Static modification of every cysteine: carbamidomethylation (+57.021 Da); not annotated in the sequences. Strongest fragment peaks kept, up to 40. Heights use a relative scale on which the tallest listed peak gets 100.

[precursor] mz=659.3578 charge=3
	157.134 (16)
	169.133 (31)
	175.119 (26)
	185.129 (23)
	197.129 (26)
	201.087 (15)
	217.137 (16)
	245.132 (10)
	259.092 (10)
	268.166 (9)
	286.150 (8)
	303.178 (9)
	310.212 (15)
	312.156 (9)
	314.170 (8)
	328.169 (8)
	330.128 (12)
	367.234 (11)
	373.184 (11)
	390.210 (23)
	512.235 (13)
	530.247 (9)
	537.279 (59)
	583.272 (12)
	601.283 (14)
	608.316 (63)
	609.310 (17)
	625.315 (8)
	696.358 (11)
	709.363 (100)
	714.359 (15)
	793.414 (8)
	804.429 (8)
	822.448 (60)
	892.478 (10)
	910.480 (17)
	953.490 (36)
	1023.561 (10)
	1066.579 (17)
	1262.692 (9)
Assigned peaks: a2 at 157.13, PV-28 internal at 169.13, y1 at 175.12, b2 at 185.13, PV internal at 197.13, AE internal at 201.09, LM-28 internal at 217.14, LM internal at 245.13, EE internal at 259.09, APV internal at 268.17, y2-17 at 286.15, y2 at 303.18, PVL internal at 310.21, b3 at 314.17, AEE internal at 330.13, y3-17 at 373.18, y3 at 390.21, b5-18 at 512.24, b5 at 530.25, y4 at 537.28, y5 at 608.32, b6-18 at 625.32, b7-18 at 696.36, y6 at 709.36, b8-18 at 793.41, y7-18 at 804.43, y7 at 822.45, b9-18 at 892.48, b9 at 910.48, y8 at 953.49, y9 at 1066.58, y11 at 1262.69
Suggested sequence: IAEESIAPVLMLTAFSQR
Conf.: 0.98
Also possible: n/a
Molecular formula: C88H146N22O27S
Theoretical neutral mass: 1975.0448 Da
Bond coverage: 13 of 17
Protein's organism: Streptomyces peucetius

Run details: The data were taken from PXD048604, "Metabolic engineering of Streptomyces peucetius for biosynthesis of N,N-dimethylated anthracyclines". This sample is of Streptomyces peucetius subsp. caesius origin. The enzyme used for digestion was trypsin. The measurements used Q Exactive HF as the mass spectrometer and HCD for fragmentation.